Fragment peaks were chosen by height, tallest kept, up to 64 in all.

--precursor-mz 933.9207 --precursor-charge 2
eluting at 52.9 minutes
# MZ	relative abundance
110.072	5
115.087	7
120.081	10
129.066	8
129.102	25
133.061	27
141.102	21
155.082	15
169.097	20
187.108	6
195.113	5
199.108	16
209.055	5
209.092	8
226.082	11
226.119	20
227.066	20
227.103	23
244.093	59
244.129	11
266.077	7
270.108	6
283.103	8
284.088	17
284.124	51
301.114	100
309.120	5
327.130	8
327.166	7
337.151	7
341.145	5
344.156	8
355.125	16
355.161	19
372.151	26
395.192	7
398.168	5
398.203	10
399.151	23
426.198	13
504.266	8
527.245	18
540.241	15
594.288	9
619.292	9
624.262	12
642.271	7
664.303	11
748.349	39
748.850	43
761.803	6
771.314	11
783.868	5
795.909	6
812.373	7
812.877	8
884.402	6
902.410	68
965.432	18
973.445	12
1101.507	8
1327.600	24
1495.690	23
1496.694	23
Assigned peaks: 301.114 [b3], 902.410 [y8], 244.093 [b2], 284.124 [int. PEG], 372.151 [b4], 1327.600 [y13], 227.103 [int. PE], 1496.694 [y15 isotope], 399.151 [int. PGED], 1495.690 [y15], 141.102 [int. AP-CO], 169.097 [int. AP], 227.066 [b2-NH3], 226.119 [int. GAP], 355.161 [int. APEG], 527.245 [int. PGEDK], 965.432 [b11], 284.088 [b3-NH3], 355.125 [b4-NH3], 199.108 [int. PE-CO], 540.241 [b6], 155.082 [int. PG], 426.198 [int. PEGAA], 973.445 [y9], 664.303 [y13++], 226.082 [b2-H2O], 244.129 [int. DK], 619.292 [y5], 129.066 [int. GA], 344.156 [a4], 209.092 [int. PE-H2O], 283.103 [b3-H2O], 1101.507 [y11], 504.266 [y4], 812.877 [y17++ isotope], 395.192 [int. PAPE], 642.271 [int. PGEDKD], 812.373 [y17++], 884.402 [y8-H2O], 783.868 [y16++]
Peptide call: DQGAPAPEGAAPGEDKDEL
Confidence in the match: 0.99
Mods: none
Molecular formula: C77H119N21O33
Calculated monoisotopic mass: 1865.8279 Da
Error: -0.6 ppm
Matched intensity: 74%
Backbone bonds with an ion: 9 of 18
From protein: Endoplasmic reticulum chaperone BIP (Bm13661, A0A4E9F3R8)
Species: Brugia malayi
Stretches of unproven order: D1-Q2, P5-A6, P7-E8, G9-A10, P12-E14, K16-L19

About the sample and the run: Sample species: Brugia malayi. The study maps N-linked glycosylation sites across the proteome of the filarial parasite Brugia malayi at three host stages: adult female worms, adult male worms and microfilariae. Tryptic peptides were deglycosylated with PNGase F in 18O water, either without enrichment (total) or after Fbs1-GYR enrichment of N-glycopeptides. Each stage sample was a pooled lysate analysed in technical triplicate. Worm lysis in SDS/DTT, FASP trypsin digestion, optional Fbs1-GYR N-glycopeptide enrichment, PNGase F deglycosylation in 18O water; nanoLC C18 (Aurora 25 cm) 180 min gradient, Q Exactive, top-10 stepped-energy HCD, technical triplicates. Protease for the digest: trypsin. The instrument was Q Exactive, and the fragmentation method was HCD.